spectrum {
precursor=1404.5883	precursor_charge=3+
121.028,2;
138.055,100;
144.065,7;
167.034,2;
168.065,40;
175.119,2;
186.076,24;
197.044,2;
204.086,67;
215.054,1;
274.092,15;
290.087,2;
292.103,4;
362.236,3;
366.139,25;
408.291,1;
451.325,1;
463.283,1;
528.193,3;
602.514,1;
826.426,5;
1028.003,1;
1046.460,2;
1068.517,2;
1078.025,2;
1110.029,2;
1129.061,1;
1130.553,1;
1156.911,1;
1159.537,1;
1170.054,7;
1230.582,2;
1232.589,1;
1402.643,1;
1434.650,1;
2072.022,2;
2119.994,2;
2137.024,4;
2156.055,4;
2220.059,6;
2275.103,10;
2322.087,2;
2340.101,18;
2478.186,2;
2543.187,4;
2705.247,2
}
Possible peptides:
* [+304.2071]-GTFTDC[+45.9877]ALAN[+2075.7299]M[+15.9949]TQQIR: fairly high, 90%
Protein match: Collagen alpha-2(VI) chain (Col6a2, Q02788) | Location: 146-161 | Taxon: Mus musculus | Precursor neutral mass: 4210.743 Da
Peak identities:
m/z 175.119: y1
m/z 362.236: b1
m/z 463.283: b2
m/z 826.426: b5
m/z 1046.460: b7
m/z 1159.537: b8
m/z 1230.582: b9
m/z 138.055: HexNAc fragment
m/z 144.065: HexNAc fragment
m/z 168.065: HexNAc-2H2O
m/z 186.076: HexNAc-H2O
m/z 204.086: HexNAc
m/z 274.092: NeuAc-H2O
m/z 292.103: NeuAc
m/z 366.139: HexHexNAc
m/z 528.193: Hex2HexNAc
m/z 1068.517: Y0 2+
m/z 1170.054: Y1 2+

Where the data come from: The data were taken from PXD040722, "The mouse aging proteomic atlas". Derived from Mus musculus. Protease used: trypsin. The instrument in this experiment was Orbitrap Fusion Lumos.